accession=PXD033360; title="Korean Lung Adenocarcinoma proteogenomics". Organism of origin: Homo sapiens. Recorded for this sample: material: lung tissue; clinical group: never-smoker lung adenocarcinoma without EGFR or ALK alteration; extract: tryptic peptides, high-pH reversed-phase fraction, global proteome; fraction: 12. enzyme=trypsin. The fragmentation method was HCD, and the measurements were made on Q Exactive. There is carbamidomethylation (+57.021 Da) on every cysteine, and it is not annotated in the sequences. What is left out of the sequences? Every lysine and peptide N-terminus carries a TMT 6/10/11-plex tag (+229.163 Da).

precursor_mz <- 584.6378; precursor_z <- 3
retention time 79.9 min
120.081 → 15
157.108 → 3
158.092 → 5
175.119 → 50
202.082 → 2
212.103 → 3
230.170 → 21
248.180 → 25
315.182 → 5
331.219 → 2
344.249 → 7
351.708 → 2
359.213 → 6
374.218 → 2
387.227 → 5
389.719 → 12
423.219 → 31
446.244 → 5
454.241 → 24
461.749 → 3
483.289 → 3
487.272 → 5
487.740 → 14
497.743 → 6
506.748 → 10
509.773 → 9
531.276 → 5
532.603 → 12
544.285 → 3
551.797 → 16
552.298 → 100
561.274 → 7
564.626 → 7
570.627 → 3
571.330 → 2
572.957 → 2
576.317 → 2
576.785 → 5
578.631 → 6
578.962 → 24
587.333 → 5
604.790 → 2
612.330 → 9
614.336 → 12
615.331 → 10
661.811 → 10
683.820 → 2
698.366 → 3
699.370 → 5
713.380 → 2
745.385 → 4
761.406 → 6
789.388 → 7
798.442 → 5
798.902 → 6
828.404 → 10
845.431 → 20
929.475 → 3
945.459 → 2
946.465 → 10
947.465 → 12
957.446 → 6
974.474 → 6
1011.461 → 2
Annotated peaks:
m/z 120.081: imm(F)
m/z 157.108: y1-H2O
m/z 158.092: y1-NH3
m/z 175.119: y1
m/z 202.082: int SN
m/z 230.170: whole tag
m/z 315.182: b4(2+)
m/z 331.219: y2
m/z 389.719: y6(2+)
m/z 423.219: b6(2+)
m/z 454.241: y7(2+)
m/z 483.289: b3-NH3
m/z 487.740: b7(2+)
m/z 561.274: b8(2+)
m/z 578.631: precursor-H2O(3+)
m/z 578.962: precursor-NH3(3+)
m/z 604.790: b9(2+)
m/z 612.330: b4-NH3
m/z 614.336: y5-NH3
m/z 661.811: b10(2+)
m/z 683.820: y12(2+)
m/z 713.380: b5-NH3
m/z 761.406: y6-NH3
m/z 828.404: b6-NH3
m/z 845.431: b6
m/z 957.446: b7-NH3
m/z 974.474: b7
Leading candidate: RGGETDEFSNVRR 0.99
Mods: only the fixed ones
Calculated monoisotopic mass: 1750.8913 Da
Error: +0.1 ppm
Share of listed intensity explained: 49%
Backbone bonds with an ion: 9 of 12
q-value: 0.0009
Organism: Homo sapiens